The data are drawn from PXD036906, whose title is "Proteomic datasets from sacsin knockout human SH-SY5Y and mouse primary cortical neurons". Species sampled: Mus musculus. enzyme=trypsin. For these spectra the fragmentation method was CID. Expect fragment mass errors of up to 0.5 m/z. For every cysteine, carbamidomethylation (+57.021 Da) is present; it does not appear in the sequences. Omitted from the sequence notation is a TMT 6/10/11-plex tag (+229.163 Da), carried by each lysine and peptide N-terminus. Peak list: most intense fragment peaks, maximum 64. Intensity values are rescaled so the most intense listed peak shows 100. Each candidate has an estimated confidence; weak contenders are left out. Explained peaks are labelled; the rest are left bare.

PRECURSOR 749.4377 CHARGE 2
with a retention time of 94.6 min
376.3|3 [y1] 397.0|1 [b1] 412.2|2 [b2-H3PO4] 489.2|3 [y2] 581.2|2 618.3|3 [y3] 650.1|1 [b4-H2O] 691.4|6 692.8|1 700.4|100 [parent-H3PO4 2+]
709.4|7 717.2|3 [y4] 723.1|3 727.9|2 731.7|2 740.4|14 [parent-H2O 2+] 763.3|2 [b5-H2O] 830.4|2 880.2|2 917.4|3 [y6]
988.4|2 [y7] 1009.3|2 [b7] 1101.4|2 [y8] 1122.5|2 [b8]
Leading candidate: S(ph)LASLVEIK (0.99)
Elemental formula: C59[13C]8H119N12[15N]2O21P | Calculated mass: 1496.8621 Da | Source protein: Kinesin-like protein KIF21B (Kif21b, Q9QXL1) | Location: 1168-1176